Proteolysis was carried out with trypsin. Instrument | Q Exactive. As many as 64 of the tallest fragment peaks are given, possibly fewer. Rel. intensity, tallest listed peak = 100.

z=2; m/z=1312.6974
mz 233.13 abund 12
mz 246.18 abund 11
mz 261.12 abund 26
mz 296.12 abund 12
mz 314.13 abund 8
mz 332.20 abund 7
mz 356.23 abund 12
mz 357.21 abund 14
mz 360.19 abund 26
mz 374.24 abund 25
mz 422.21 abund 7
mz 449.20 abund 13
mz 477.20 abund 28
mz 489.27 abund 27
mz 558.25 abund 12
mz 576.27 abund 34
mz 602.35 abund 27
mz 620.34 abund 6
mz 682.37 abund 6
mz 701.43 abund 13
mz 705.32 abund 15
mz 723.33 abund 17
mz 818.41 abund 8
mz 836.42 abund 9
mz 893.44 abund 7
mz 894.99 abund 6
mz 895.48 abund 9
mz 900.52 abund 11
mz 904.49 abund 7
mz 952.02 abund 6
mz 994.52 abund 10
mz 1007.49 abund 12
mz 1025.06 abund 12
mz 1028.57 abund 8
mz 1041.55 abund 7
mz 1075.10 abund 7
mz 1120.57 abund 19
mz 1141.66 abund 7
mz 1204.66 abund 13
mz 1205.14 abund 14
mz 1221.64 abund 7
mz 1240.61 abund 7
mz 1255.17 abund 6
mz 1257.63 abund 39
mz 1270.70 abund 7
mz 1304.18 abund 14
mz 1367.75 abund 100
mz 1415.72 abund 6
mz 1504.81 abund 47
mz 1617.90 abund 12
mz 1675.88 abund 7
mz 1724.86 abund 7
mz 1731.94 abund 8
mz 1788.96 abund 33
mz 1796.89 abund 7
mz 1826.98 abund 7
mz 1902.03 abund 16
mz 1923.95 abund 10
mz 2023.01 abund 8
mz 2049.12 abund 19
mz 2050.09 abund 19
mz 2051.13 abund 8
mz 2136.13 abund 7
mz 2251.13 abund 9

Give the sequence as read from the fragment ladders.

Precursor m/z 1312.6974 at 2+ works out to 2623.380 Da neutral mass.

y-ion ladder, read starting at the C-terminus, from H2O plus a proton (19.018):
y2 246.18: +227.16 = perhaps K + V (order unknown)
y3 374.24: +128.06 = Q
y4 489.27: +115.03 = D
y5 602.35: +113.08 = L/I
y(n) 900.52: +298.17 = unidentified residues
y(n) 1028.57: +128.05 = Q
y(n) 1141.66: +113.09 = L/I
y(n) 1270.70: +129.04 = E
y(n) 1367.75: +97.05 = P
y(n) 1504.81: +137.06 = H
y(n) 1617.90: +113.09 = L/I
y(n) 1731.94: +114.04 = N
y(n) 1788.96: +57.02 = G
y(n) 1902.03: +113.07 = L/I
y(n) 2049.12: +147.09 = F
How far from the last y ion to MH+? 575.27 = unidentified residues

Start at 1.007 (a proton) and follow the b series from the N-terminus:
b(n) 314.13: +313.12 = unidentified residues
b(n) 477.20: +163.07 = Y
b(n) 576.27: +99.07 = V
b(n) 723.33: +147.06 = F
b(n) 836.42: +113.09 = L/I
b(n) 893.44: +57.02 = G
b(n) 1007.49: +114.05 = N
b(n) 1120.57: +113.08 = L/I
b(n) 1257.63: +137.06 = H
b(n) 1724.86: +467.23 = unidentified residues
b(n) 1923.95: +199.09 = perhaps A + Q (order unknown)
b(n) 2023.01: +99.06 = V
b(n) 2251.13: +228.12 = perhaps D + L/I, or E + V (order unknown)
From the last b ion to the whole peptide (MH+, less water): 355.25 = unidentified residues

The steps fix [313.12 Da]YVFLGNLHPELQ[199.09 Da]VLDQ[227.16 Da], where a mass stands for residues that they leave open. L is written for L/I.

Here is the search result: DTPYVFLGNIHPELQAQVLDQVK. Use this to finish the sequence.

- DTP: calculated 313.127, observed 313.12
- AQ: calculated 199.096, observed 199.09
- VK: calculated 227.163, observed 227.16
Total: 2623.365 Da calculated, 2623.380 Da from the precursor.

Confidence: 90%
Peak labels: 1367.75 y12; 1504.81 y13; 1257.63 b11; 576.27 b5; 1788.96 y16; 477.20 b4; 602.35 y5; 489.27 y4; 360.19 int. PYV; 261.12 int. PY; 374.24 y3; 2049.12 y18; 1120.57 b10; 723.33 b6; 1902.03 y17; 705.32 b6-H2O; 1304.18 p-NH3^2; 357.21 y3-NH3; 1204.66 y21^2; 449.20 a4; 1007.49 b9; 233.13 int. PY-CO; 1025.06 y18^2; 558.25 b5-H2O; 1617.90 y14; 356.23 y3-H2O; 296.12 b3-H2O; 900.52 y8; 246.18 y2; 1923.95 b17; 2251.13 b20; 836.42 b7; 895.48 y16^2+i; 314.13 b3; 818.41 b7-H2O; 1028.57 y9; 2023.01 b18; 1731.94 y15; 422.21 int. GNIH; 1270.70 y11; 893.44 b8; 1141.66 y10; 1724.86 b15; 2136.13 b19; 1240.61 b11-NH3; 894.99 y16^2; 1255.17 y22^2; 620.34 int. PYVFL